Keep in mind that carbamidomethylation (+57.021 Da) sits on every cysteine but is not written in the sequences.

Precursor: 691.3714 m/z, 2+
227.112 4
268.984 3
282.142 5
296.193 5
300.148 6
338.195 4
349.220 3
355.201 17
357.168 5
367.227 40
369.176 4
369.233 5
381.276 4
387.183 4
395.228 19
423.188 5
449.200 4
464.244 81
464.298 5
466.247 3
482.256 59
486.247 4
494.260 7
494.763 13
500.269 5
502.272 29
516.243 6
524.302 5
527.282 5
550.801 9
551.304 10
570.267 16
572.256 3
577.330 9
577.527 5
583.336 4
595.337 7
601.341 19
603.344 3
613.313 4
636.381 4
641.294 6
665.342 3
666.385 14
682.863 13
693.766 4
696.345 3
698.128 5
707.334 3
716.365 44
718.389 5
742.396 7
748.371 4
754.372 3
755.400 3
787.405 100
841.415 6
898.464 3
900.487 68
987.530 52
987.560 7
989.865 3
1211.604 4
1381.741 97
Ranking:
1. [-17.0265]-QGLISIADVFHAK (high, 99%)
PTMs: cyclisation to pyroglutamate on the N-terminus; Mass error: -8.6 ppm; Intensity explained: 73%; Bonds covered: 8 of 12; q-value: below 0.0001; Neutral mass: 1380.728 Da
Peak assignments: {"y7": 787.405, "p": 1381.741, "b5-H2O": 464.244, "y8": 900.487, "b5": 482.256, "y9": 987.530, "y6": 716.365, "y4": 502.272, "y5": 601.341, "b4": 395.228, "y3": 355.201, "b7": 666.385, "p-NH3++": 682.863, "y10++ isotope": 551.304, "y10++": 550.801, "b6-H2O": 577.330, "b6": 595.337, "y9++": 494.260, "b3": 282.142, "int SIAD": 387.183}

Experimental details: Protein digestion was performed with trypsin.